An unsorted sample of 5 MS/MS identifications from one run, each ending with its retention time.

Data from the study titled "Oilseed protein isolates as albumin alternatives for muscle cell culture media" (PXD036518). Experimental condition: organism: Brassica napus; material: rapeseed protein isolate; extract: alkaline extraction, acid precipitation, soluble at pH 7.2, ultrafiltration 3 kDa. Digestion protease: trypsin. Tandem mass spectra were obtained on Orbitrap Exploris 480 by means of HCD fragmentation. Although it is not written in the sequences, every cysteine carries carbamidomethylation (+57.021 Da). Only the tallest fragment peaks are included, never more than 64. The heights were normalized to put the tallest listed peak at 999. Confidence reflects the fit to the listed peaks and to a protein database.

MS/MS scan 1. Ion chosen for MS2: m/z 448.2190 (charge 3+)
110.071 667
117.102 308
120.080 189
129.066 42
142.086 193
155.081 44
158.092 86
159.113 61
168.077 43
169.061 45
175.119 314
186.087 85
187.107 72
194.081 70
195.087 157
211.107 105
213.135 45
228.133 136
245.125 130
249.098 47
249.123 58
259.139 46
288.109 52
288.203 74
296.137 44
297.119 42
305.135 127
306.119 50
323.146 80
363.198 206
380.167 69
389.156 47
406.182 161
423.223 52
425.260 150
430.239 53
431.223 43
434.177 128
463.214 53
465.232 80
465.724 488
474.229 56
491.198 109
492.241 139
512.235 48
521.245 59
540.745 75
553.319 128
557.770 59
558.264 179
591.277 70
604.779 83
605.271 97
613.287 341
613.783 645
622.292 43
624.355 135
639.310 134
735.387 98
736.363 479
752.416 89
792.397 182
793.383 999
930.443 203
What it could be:
  VQGQHGPFQ(+0.98)STR | 99%
Ion assignments:
110.071 667 H immonium
117.102 308 none
120.080 189 F immonium
129.066 42 none
142.086 193 none
155.081 44 int. GP
158.092 86 y1-NH3
159.113 61 none
168.077 43 none
169.061 45 none
175.119 314 y1
186.087 85 int. QG
187.107 72 none
194.081 70 none
195.087 157 int. HG
211.107 105 b2-NH3
213.135 45 none
228.133 136 b2
245.125 130 none
249.098 47 none
249.123 58 none
259.139 46 y2-NH3
288.109 52 none
288.203 74 none
296.137 44 none
297.119 42 none
305.135 127 none
306.119 50 none
323.146 80 int. GQH
363.198 206 y3
380.167 69 int. GQHG
389.156 47 none
406.182 161 none
423.223 52 none
425.260 150 none
430.239 53 none
431.223 43 none
434.177 128 none
463.214 53 none
465.232 80 none
465.724 488 y8^2
474.229 56 y4-H2O
491.198 109 none
492.241 139 y4
512.235 48 none
521.245 59 y9-NH3^2
540.745 75 none
553.319 128 none
557.770 59 none
558.264 179 y10^2
591.277 70 none
604.779 83 none
605.271 97 none
613.287 341 y11-H2O^2
613.783 645 y11-NH3^2
622.292 43 y11^2
624.355 135 none
639.310 134 y5
735.387 98 none
736.363 479 y6
752.416 89 none
792.397 182 none
793.383 999 y7
930.443 203 y8
Retention time: 30.8 min

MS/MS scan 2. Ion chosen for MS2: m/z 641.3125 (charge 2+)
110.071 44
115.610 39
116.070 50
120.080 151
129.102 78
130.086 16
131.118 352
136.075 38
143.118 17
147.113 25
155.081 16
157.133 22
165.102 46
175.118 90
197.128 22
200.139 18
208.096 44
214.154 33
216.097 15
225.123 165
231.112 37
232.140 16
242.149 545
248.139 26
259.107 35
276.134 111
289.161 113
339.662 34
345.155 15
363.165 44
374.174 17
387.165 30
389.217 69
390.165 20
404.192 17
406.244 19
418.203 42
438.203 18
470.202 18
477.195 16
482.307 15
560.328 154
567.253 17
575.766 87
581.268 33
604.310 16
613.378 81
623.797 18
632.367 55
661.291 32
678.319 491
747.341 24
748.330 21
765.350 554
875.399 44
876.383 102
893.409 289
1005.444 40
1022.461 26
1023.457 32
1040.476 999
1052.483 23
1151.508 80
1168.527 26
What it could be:
  LQFQSPYEGGR | 99%
Ion assignments:
110.071 44 none
115.610 39 none
116.070 50 none
120.080 151 F immonium
129.102 78 none
130.086 16 none
131.118 352 none
136.075 38 Y immonium
143.118 17 none
147.113 25 none
155.081 16 none
157.133 22 none
165.102 46 none
175.118 90 y1
197.128 22 none
200.139 18 none
208.096 44 none
214.154 33 a2
216.097 15 int. QS
225.123 165 b2-NH3
231.112 37 none
232.140 16 y2
242.149 545 b2
248.139 26 int. QF-CO
259.107 35 none
276.134 111 int. QF
289.161 113 y3
339.662 34 y6^2
345.155 15 int. FQS-H2O
363.165 44 int. FQS
374.174 17 y7-H2O^2
387.165 30 none
389.217 69 b3
390.165 20 int. PYE
404.192 17 int. QFQ
406.244 19 none
418.203 42 y4
438.203 18 y8-H2O^2
470.202 18 none
477.195 16 int. SPYE
482.307 15 none
560.328 154 none
567.253 17 none
575.766 87 y10-H2O^2
581.268 33 y5
604.310 16 b5
613.378 81 none
623.797 18 none
632.367 55 none
661.291 32 y6-NH3
678.319 491 y6
747.341 24 y7-H2O
748.330 21 y7-NH3
765.350 554 y7
875.399 44 y8-H2O
876.383 102 y8-NH3
893.409 289 y8
1005.444 40 none
1022.461 26 y9-H2O
1023.457 32 y9-NH3
1040.476 999 y9
1052.483 23 none
1151.508 80 y10-NH3
1168.527 26 y10
Retention time: 42.2 min

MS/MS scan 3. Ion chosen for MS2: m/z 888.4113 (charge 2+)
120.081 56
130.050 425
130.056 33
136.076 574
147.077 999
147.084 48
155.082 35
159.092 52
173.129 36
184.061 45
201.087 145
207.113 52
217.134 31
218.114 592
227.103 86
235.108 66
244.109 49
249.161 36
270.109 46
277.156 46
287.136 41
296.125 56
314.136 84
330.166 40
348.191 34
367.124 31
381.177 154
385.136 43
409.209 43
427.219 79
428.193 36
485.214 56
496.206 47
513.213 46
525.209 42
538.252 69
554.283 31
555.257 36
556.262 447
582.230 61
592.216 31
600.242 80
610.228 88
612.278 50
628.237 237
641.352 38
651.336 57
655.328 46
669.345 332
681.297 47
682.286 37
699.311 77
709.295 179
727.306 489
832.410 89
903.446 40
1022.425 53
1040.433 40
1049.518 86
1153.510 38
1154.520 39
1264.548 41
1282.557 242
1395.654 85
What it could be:
  DGPDGWVPESIEIYAQ | 99%
Ion assignments:
120.081 56 none
130.050 425 y1-NH3
130.056 33 none
136.076 574 Y immonium
147.077 999 y1
147.084 48 none
155.082 35 int. GP
159.092 52 W immonium
173.129 36 none
184.061 45 none
201.087 145 y2-NH3
207.113 52 int. YA-CO
217.134 31 none
218.114 592 y2
227.103 86 int. PE
235.108 66 int. YA
244.109 49 int. GW
249.161 36 int. IY-CO
270.109 46 b3
277.156 46 int. IY
287.136 41 none
296.125 56 int. PES-H2O
314.136 84 int. PES
330.166 40 int. ESI
348.191 34 int. IYA
367.124 31 b4-H2O
381.177 154 y3
385.136 43 b4
409.209 43 none
427.219 79 int. PESI
428.193 36 none
485.214 56 none
496.206 47 none
513.213 46 none
525.209 42 none
538.252 69 none
554.283 31 none
555.257 36 int. PDGWV
556.262 447 int. PESIE
582.230 61 none
592.216 31 none
600.242 80 a6
610.228 88 b6-H2O
612.278 50 none
628.237 237 b6
641.352 38 none
651.336 57 none
655.328 46 none
669.345 332 int. PESIEI
681.297 47 none
682.286 37 none
699.311 77 a7
709.295 179 b7-H2O
727.306 489 b7
832.410 89 none
903.446 40 none
1022.425 53 b10-H2O
1040.433 40 b10
1049.518 86 y9
1153.510 38 b11
1154.520 39 b11 isotope
1264.548 41 b12-H2O
1282.557 242 b12
1395.654 85 b13
Retention time: 70.1 min

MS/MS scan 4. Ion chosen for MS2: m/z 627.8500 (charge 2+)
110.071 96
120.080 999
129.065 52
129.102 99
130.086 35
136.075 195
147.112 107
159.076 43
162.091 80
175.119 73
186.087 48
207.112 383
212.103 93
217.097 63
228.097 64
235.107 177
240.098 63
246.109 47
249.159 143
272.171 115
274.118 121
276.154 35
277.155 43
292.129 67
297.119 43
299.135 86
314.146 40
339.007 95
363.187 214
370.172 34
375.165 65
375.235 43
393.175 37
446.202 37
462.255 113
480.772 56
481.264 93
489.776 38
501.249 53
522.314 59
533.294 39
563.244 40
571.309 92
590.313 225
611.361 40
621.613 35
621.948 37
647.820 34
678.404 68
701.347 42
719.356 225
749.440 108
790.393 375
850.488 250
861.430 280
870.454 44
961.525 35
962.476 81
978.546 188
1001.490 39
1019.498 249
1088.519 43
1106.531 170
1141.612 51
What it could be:
  IYQTAK(+27.99)HLPR | 90%
Ion assignments:
110.071 96 H immonium
120.080 999 none
129.065 52 none
129.102 99 none
130.086 35 none
136.075 195 Y immonium
147.112 107 none
159.076 43 none
162.091 80 none
175.119 73 y1
186.087 48 none
207.112 383 none
212.103 93 none
217.097 63 none
228.097 64 none
235.107 177 none
240.098 63 none
246.109 47 none
249.159 143 a2
272.171 115 y2
274.118 121 none
276.154 35 none
277.155 43 b2
292.129 67 none
297.119 43 none
299.135 86 none
314.146 40 none
339.007 95 none
363.187 214 none
370.172 34 none
375.165 65 int. YQT-H2O
375.235 43 none
393.175 37 int. YQT
446.202 37 none
462.255 113 none
480.772 56 y8-H2O^2
481.264 93 y8-NH3^2
489.776 38 y8^2
501.249 53 none
522.314 59 y4
533.294 39 none
563.244 40 none
571.309 92 y9^2
590.313 225 none
611.361 40 none
621.613 35 none
621.948 37 none
647.820 34 none
678.404 68 y5
701.347 42 none
719.356 225 none
749.440 108 y6
790.393 375 none
850.488 250 y7
861.430 280 none
870.454 44 none
961.525 35 y8-NH3
962.476 81 none
978.546 188 y8
1001.490 39 none
1019.498 249 none
1088.519 43 none
1106.531 170 none
1141.612 51 y9
Retention time: 33.5 min

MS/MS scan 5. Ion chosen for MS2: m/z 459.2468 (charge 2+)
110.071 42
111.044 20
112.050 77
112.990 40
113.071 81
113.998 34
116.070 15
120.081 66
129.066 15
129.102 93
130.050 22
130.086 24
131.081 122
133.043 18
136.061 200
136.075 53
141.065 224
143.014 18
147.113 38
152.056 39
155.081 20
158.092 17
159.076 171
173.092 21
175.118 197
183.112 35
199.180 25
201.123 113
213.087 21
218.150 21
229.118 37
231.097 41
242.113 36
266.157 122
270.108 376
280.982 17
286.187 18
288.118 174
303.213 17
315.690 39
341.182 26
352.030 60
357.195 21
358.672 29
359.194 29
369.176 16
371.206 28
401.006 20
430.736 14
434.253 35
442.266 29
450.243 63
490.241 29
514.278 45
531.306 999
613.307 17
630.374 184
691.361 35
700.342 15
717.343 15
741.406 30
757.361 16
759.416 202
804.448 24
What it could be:
  GTEVPMKR | 99%
Ion assignments:
110.071 42 none
111.044 20 none
112.050 77 none
112.990 40 none
113.071 81 none
113.998 34 none
116.070 15 none
120.081 66 none
129.066 15 none
129.102 93 none
130.050 22 none
130.086 24 none
131.081 122 a2
133.043 18 none
136.061 200 none
136.075 53 none
141.065 224 b2-H2O
143.014 18 none
147.113 38 none
152.056 39 none
155.081 20 none
158.092 17 y1-NH3
159.076 171 b2
173.092 21 none
175.118 197 y1
183.112 35 none
199.180 25 none
201.123 113 int. EV-CO
213.087 21 int. TE-H2O
218.150 21 none
229.118 37 int. EV
231.097 41 int. TE
242.113 36 none
266.157 122 y4^2
270.108 376 b3-H2O
280.982 17 none
286.187 18 y2-NH3
288.118 174 b3
303.213 17 y2
315.690 39 y5^2
341.182 26 none
352.030 60 none
357.195 21 int. PMK
358.672 29 none
359.194 29 none
369.176 16 b4-H2O
371.206 28 y6-H2O^2
401.006 20 none
430.736 14 y7^2
434.253 35 y3
442.266 29 none
450.243 63 p-H2O^2
490.241 29 none
514.278 45 y4-NH3
531.306 999 y4
613.307 17 none
630.374 184 y5
691.361 35 none
700.342 15 none
717.343 15 none
741.406 30 y6-H2O
757.361 16 none
759.416 202 y6
804.448 24 none
Retention time: 34.4 min